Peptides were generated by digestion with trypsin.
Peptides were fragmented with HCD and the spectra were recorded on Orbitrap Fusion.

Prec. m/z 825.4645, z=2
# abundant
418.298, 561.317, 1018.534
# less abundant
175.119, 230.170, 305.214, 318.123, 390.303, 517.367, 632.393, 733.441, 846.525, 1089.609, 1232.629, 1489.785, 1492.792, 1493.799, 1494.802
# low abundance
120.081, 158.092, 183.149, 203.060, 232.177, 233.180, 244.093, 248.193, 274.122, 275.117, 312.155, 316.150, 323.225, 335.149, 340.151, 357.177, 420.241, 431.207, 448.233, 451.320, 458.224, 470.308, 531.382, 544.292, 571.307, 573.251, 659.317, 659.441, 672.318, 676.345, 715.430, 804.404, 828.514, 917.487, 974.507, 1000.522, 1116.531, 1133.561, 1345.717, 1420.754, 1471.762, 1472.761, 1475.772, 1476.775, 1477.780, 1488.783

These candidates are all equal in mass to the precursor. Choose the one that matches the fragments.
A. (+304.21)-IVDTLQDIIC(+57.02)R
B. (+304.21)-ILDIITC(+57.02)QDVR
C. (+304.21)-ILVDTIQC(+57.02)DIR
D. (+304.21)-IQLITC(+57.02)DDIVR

A: (+304.21)-IVDTLQDIIC(+57.02)R. b and y ions matched in the spectrum: 16 for A, 4 for B, 6 for C and 4 for D.

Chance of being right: 0.99
Assigned peaks: 175.119 -> y1, 335.149 -> y2, 448.233 -> y3, 561.317 -> y4, 676.345 -> y5, 804.404 -> y6, 917.487 -> y7, 1018.534 -> y8, 1133.561 -> y9, 1232.629 -> y10, 418.298 -> b1, 517.367 -> b2, 632.393 -> b3, 733.441 -> b4, 846.525 -> b5, 1089.609 -> b7, 158.092 -> y1-NH3, 318.123 -> y2-NH3, 431.207 -> y3-NH3, 544.292 -> y4-NH3, 659.317 -> y5-NH3, 1000.522 -> y8-H2O, 1116.531 -> y9-NH3, 715.430 -> b4-H2O, 828.514 -> b5-H2O, 390.303 -> a1, 244.093 -> internal-QD, 274.122 -> internal-IC(+57.02), 316.150 -> internal-VDT, 357.177 -> internal-LQD, 458.224 -> internal-DTLQ, 305.214 -> cleaved tag